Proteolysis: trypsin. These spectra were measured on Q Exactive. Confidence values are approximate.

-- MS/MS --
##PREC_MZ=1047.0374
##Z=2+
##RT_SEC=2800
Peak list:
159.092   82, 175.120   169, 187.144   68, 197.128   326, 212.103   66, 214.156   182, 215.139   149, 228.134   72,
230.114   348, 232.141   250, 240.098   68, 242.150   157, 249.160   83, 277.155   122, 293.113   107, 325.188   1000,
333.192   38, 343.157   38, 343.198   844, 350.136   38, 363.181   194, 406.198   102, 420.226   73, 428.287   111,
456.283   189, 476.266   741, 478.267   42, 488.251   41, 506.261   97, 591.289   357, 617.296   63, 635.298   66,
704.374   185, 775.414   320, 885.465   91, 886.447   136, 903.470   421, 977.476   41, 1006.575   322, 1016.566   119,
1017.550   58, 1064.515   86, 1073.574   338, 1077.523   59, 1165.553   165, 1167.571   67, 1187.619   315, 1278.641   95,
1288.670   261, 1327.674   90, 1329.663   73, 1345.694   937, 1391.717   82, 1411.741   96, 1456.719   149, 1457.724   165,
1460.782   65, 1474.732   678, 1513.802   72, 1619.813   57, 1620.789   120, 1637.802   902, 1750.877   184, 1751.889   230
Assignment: ITQIYEGTNGIQALDLMGR, 99%
Mods: none; Chemical formula: C90H149N25O30S; Calculated mass: 2092.0623 Da; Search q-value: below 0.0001; Stretches of unproven order: I1-T2
Matched peaks: y1 175.120, y2 232.141, y3 363.181, y4 476.266, y5 591.289, y6 704.374, y7 775.414, y8 903.470, y9 1016.566, y10 1073.574, y11 1187.619, y12 1288.670, y13 1345.694, y14 1474.732, y15 1637.802, y16 1750.877, b2 215.139, b3 343.198, b4 456.283, b10 1077.523, y8-H2O 885.465, y8-NH3 886.447, y13-H2O 1327.674, y14-H2O 1456.719, y14-NH3 1457.724, y15-NH3 1620.789, b2-H2O 197.128, b3-H2O 325.188, a2 187.144, a4 428.287, int(TQ-H2O) 212.103, int(QI-CO) 214.156, int(TQ) 230.114, int(QI) 242.150, int(IY-CO) 249.160, int(IY) 277.155, int(YE) 293.113, int(YEG) 350.136, int(IYE) 406.198, int(TQIY) 506.261, y16 iso1 1751.889